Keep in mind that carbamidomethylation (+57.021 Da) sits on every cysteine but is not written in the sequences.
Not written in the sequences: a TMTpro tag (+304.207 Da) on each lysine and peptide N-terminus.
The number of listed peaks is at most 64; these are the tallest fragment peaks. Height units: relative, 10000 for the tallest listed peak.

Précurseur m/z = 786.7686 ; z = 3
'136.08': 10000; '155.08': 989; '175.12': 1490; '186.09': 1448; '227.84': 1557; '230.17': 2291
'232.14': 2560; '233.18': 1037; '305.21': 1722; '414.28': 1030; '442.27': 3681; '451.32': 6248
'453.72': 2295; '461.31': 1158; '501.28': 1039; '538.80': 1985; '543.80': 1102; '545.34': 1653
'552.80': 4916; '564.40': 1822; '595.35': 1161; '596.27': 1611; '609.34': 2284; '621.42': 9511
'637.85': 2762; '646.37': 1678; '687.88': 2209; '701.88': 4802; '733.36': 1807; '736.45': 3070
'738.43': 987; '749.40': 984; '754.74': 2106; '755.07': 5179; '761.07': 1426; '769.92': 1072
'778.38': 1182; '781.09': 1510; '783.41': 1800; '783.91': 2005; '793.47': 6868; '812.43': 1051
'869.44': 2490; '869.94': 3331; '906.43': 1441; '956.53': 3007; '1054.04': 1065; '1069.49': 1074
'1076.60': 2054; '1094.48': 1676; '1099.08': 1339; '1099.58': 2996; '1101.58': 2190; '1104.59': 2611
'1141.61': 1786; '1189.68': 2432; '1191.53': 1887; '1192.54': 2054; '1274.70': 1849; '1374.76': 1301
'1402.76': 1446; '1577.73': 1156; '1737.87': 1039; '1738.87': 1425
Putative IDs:
* RTPESTQIGQYGN[Deamidated]GLK: 0.99
Modified residues: deamidation on N13 | Elemental formula: C90[13C]14H170N24[15N]4O33 | Bond coverage: 10 of 15 | Observed mass: 2357.284 Da
Identified fragments:
'136.08': 10000 = imm(Y); '155.08': 989 = ?; '175.12': 1490 = ?; '186.09': 1448 = GQ internal; '227.84': 1557 = ?; '230.17': 2291 = ?
'232.14': 2560 = ?; '233.18': 1037 = ?; '305.21': 1722 = tag ion; '414.28': 1030 = ?; '442.27': 3681 = ?; '451.32': 6248 = y1
'453.72': 2295 = ?; '461.31': 1158 = b1; '501.28': 1039 = ?; '538.80': 1985 = ?; '543.80': 1102 = b7-H2O^2+; '545.34': 1653 = b2-NH3
'552.80': 4916 = b7^2+; '564.40': 1822 = y2; '595.35': 1161 = ?; '596.27': 1611 = ?; '609.34': 2284 = b8^2+; '621.42': 9511 = y3
'637.85': 2762 = b9^2+; '646.37': 1678 = ?; '687.88': 2209 = ?; '701.88': 4802 = b10^2+; '733.36': 1807 = ?; '736.45': 3070 = y4
'738.43': 987 = ?; '749.40': 984 = ?; '754.74': 2106 = ?; '755.07': 5179 = ?; '761.07': 1426 = ?; '769.92': 1072 = ?
'778.38': 1182 = ?; '781.09': 1510 = p-NH3^3+; '783.41': 1800 = b11^2+; '783.91': 2005 = b11^2+ iso1; '793.47': 6868 = y5; '812.43': 1051 = ?
'869.44': 2490 = b13^2+; '869.94': 3331 = b13^2+ iso1; '906.43': 1441 = ?; '956.53': 3007 = y6; '1054.04': 1065 = ?; '1069.49': 1074 = ?
'1076.60': 2054 = a7; '1094.48': 1676 = ?; '1099.08': 1339 = ?; '1099.58': 2996 = ?; '1101.58': 2190 = ?; '1104.59': 2611 = b7
'1141.61': 1786 = y8; '1189.68': 2432 = ?; '1191.53': 1887 = ?; '1192.54': 2054 = ?; '1274.70': 1849 = b9; '1374.76': 1301 = a10
'1402.76': 1446 = b10; '1577.73': 1156 = ?; '1737.87': 1039 = b13; '1738.87': 1425 = b13 iso1

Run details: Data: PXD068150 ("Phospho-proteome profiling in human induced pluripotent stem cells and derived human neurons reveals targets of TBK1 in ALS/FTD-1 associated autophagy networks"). This sample is of Homo sapiens origin. The sample: method: TMTpro 18-plex, Orbitrap HCD MS2. Protease used: trypsin. Fragmentation used: HCD.